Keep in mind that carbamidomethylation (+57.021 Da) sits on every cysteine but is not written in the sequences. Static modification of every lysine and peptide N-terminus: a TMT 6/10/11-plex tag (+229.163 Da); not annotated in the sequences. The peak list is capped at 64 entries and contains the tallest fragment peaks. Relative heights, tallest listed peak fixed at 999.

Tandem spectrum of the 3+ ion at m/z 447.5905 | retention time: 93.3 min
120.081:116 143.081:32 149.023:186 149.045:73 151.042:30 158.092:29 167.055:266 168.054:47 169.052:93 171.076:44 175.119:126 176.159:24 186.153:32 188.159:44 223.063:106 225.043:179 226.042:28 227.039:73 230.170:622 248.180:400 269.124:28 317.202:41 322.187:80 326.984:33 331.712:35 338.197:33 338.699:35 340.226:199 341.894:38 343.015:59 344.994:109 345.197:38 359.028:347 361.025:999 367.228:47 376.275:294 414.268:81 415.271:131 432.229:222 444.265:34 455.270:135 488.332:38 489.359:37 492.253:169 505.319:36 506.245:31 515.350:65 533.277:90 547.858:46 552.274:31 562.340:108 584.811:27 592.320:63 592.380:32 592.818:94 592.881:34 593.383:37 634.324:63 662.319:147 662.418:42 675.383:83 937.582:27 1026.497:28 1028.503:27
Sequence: SDTEFRK (confidence 0.90)
Molecular formula: C53[13C]8H99N13[15N]2O18
Theoretical neutral mass: 1339.7502 Da
Error: -0.4 ppm
Explained intensity: 30%
Protein: HAUS augmin-like complex subunit 6 (HAUS6, Q7Z4H7)
Protein positions: 85-91
Protein's organism: Homo sapiens
Precursor neutral mass: 1339.750 Da
Fragment assignments:
cleaved tag	230.170
y1	376.275
b2	432.229
y3++	340.226
b4	662.319
y5++	455.270
immonium F	120.081
b3	533.277
y2-NH3	515.350
a4	634.324
y3-NH3	662.418
b1	317.202
y3-NH3++	331.712

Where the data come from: Origin (species): Homo sapiens. Experimental condition: material: lung tissue; clinical group: never-smoker lung adenocarcinoma without EGFR or ALK alteration; extract: tryptic peptides, high-pH reversed-phase fraction, global proteome; fraction: 12. The enzyme used for digestion was trypsin. How were the spectra acquired? On Q Exactive, using HCD.